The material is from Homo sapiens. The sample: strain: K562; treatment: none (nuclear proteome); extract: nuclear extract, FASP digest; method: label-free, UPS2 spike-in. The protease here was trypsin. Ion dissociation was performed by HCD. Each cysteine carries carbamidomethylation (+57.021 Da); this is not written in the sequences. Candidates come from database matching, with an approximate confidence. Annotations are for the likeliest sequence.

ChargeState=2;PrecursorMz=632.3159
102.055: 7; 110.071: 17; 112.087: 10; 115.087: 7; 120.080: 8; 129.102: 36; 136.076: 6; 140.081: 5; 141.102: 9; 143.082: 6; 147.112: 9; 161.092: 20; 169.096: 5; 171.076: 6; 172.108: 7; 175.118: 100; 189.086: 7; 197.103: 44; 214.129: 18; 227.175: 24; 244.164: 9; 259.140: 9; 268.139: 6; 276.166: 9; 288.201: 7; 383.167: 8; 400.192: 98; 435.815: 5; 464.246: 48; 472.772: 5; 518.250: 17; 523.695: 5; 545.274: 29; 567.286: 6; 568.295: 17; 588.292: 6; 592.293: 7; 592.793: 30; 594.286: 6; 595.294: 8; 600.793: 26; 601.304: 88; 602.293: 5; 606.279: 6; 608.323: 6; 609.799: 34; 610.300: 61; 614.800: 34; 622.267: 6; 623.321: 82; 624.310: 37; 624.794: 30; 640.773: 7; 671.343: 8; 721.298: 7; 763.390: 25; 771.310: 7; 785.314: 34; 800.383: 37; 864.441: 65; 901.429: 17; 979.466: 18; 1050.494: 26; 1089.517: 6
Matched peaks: 102.055 [imm. E], 112.087 [imm. R-NH3], 161.092 [int TS-CO], 171.076 [int TS-H2O], 175.118 [y1], 189.086 [int TS], 197.103 [b2-NH3], 214.129 [b2], 259.140 [y2-NH3], 268.139 [b3-NH3], 276.166 [y2], 383.167 [b4-NH3], 400.192 [b4], 464.246 [y4], 595.294 [y11-NH3²⁺], 671.343 [b7], 763.390 [y7], 800.383 [b8], 864.441 [y8], 901.429 [b9], 979.466 [y9], 1050.494 [y10], 1089.517 [b11]
Putative peptide: GRADTGLETSTR (confident)
Mods: none
Elemental formula: C49H86N18O21
Explained intensity: 44%
From protein: Double-strand break repair protein MRE11 (MRE11, P49959)
Location: 593-604
Organism: Homo sapiens
Observed mass: 1262.617 Da
Order taken from the database: G1-R2, G6-L7